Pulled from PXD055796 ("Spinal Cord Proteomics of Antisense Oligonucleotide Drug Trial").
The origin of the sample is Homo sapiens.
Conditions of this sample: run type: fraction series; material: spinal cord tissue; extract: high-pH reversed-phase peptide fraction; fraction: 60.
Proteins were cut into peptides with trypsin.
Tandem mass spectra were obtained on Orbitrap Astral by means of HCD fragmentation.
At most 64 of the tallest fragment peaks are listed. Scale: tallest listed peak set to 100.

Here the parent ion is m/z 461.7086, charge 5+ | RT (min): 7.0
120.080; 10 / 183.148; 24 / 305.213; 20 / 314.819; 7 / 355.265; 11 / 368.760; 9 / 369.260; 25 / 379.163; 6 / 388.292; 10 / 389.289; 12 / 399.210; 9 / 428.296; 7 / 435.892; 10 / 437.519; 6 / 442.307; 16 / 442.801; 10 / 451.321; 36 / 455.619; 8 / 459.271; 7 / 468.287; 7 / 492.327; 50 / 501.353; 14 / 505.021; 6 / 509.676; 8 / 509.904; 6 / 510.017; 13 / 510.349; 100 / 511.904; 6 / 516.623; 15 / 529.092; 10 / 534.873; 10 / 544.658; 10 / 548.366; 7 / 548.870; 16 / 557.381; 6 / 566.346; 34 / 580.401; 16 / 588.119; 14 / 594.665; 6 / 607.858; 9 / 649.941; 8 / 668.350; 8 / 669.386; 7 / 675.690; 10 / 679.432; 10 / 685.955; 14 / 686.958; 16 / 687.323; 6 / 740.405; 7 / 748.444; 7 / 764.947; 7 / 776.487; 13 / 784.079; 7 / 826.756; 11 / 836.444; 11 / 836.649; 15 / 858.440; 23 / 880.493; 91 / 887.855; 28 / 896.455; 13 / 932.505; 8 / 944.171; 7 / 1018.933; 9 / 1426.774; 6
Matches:
1) (tmtpro)-K(tmtpro)FVIK(tmtpro)PIDK(tmtpro) (prob. 99%)
Elemental formula: C85[13C]28H190N16[15N]8O24; Calculated mass: 2303.5087 Da; Precursor mass error: -0.9 ppm; Explained intensity: 36%; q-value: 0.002; Neutral mass: 2303.507 Da
Peaks accounted for: {"immonium F": 120.08, "tag ion": 305.21, "b1²⁺": 369.26, "b2²⁺": 442.80, "y1": 451.32, "b3²⁺": 492.33, "b5³⁺": 510.35, "b4²⁺": 548.87, "y2": 566.35, "b7³⁺": 580.40, "y3": 679.43, "y4": 776.49}